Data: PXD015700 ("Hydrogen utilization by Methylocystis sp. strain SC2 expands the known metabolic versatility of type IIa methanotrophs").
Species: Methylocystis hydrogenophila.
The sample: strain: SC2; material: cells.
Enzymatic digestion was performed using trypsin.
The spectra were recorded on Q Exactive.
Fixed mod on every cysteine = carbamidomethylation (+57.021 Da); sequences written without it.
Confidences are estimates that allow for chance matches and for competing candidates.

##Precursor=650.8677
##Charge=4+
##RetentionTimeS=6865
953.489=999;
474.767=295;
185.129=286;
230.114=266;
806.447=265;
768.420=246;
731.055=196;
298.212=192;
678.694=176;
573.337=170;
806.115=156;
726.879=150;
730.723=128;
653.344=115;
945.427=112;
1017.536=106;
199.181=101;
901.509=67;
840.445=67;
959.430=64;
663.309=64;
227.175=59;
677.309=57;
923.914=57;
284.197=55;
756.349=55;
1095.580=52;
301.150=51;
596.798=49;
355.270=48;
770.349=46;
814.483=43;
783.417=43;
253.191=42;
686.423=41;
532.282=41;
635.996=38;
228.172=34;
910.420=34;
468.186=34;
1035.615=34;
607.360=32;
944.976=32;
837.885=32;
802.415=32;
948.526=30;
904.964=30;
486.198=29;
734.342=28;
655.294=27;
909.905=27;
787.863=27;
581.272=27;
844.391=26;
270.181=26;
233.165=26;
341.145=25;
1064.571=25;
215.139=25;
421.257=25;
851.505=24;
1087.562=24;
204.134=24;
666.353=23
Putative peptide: ALLLGVKPENIFIEDLREEFVR, 99%
PTMs: none
Monoisotopic mass: 2599.4374 Da
Mass error: +1.7 ppm
Share of listed intensity explained: 70%
Neutral mass: 2599.442 Da
Labelled peaks:
* 421.257 = y3
* 948.526 = y7
* 474.767 = y7++
* 532.282 = y8++
* 596.798 = y9++
* 653.344 = y10++
* 726.879 = y11++
* 783.417 = y12++
* 840.445 = y13++
* 904.964 = y14++
* 953.489 = y15++
* 635.996 = y15+++
* 1017.536 = y16++
* 678.694 = y16+++
* 1095.580 = y18++
* 730.723 = y18+++
* 768.420 = y19+++
* 806.115 = y20+++
* 185.129 = b2
* 298.212 = b3
* 1035.615 = b10
* 944.976 = y15-NH3++
* 199.181 = LL-CO internal
* 227.175 = LL internal
* 228.172 = VK internal
* 270.181 = LGV internal
* 284.197 = LLG internal
* 341.145 = PEN internal
* 731.055 = y18+++ isotope
* 806.447 = y20+++ isotope